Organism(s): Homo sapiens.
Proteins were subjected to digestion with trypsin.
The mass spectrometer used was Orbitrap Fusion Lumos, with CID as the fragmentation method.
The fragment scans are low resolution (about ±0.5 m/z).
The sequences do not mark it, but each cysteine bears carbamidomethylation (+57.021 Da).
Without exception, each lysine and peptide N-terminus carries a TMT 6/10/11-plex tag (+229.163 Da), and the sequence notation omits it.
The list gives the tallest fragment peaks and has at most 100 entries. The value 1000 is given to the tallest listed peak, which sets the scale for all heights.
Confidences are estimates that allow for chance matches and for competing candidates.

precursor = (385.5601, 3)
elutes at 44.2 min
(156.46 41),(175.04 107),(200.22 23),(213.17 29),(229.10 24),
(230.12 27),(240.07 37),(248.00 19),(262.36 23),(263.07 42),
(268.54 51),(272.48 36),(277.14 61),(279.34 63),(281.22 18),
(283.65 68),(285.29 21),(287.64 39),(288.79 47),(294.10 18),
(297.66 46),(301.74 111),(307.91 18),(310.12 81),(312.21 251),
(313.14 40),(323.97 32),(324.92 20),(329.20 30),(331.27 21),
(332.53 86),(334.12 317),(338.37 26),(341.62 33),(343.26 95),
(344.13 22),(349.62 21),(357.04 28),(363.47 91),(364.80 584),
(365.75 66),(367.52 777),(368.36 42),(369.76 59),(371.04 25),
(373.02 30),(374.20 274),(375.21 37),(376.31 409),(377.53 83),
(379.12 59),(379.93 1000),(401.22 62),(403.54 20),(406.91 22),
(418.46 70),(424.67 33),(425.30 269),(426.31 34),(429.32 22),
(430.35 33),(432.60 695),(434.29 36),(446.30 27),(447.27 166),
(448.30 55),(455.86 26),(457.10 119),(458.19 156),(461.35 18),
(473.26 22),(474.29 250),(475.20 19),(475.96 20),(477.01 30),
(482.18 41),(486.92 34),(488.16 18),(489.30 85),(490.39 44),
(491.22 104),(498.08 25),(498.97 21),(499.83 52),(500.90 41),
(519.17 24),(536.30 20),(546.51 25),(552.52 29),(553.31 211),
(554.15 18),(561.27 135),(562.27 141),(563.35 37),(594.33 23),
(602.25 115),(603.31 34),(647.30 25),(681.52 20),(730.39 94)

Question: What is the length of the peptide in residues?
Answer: The peptide has 7 residues.

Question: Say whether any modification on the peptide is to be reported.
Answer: No, there is none to report.

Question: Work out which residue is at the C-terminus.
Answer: R, that is, arginine.

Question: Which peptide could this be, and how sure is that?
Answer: LMQQLHR
Posterior probability: 98%

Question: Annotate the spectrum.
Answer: {"175.04": "y1", "312.21": "y2", "343.26": "b1", "379.93": "precursor-H2O+++", "425.30": "y3", "426.31": "y3 M+1", "446.30": "a2", "474.29": "b2", "475.20": "b2 M+1", "491.22": "b6++", "553.31": "y4", "554.15": "y4 M+1", "602.25": "b3", "603.31": "b3 M+1", "730.39": "b4"}

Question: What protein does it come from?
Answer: Mucin-20 (MUC20, Q8N307), residues 684 to 690.